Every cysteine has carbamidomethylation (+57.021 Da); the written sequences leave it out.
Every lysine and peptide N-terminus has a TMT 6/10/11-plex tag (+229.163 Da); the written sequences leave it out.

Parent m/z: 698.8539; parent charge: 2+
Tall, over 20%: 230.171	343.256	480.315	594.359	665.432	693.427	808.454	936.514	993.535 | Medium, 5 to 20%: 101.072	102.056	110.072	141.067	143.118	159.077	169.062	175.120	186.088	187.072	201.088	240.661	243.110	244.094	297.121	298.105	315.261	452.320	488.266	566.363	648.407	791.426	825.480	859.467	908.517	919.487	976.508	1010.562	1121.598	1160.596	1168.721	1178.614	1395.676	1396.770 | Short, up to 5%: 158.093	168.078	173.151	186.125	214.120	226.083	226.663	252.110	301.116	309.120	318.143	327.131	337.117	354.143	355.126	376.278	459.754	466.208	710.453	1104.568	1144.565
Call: LHNVDQGQGEA
Confidence: 99%
Chemical formula: C55[13C]4H94N17[15N]O21
Calculated mass: 1395.6945 Da
Mass error: -0.9 ppm
Protein: GTPase Obg (obg, Q0K6P6)
Protein positions: 355-365
Protein's organism: Cupriavidus necator
Neutral mass: 1395.693 Da
Order taken from the database: E10-A11
Peaks accounted for:
b5	808.45
b3	594.36
b4	693.43
b6	936.51
b7	993.54
a4	665.43
b2	480.32
tag ion	230.17
b1	343.26
y2-H2O	201.09
internal-GE	187.07
imm. Q	101.07
internal-QG	186.09
a6	908.52
b7-NH3	976.51
a1	315.26
imm. H	110.07
internal-GE-CO	159.08
internal-GE-H2O	169.06
b6-NH3	919.49
internal-DQ	244.09
b5-NH3	791.43
b9	1178.61
imm. E	102.06
b7-H2O++	488.27
a3	566.36
b9-H2O	1160.60
b8	1121.60
a2	452.32
internal-GQG	243.11
internal-DQG	301.12
internal-HNVD	466.21
b8-NH3	1104.57
internal-NV-CO	186.13
internal-QG-CO	158.09
internal-HN	252.11
internal-NV	214.12
b6-H2O++	459.75

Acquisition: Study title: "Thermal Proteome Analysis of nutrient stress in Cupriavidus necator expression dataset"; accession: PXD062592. The sample is from Cupriavidus necator H16. Experimental condition: strain: H16; material: cells. Digested with trypsin. MS instrument: Q Exactive. Note that fragments of known charge are reported as if singly charged.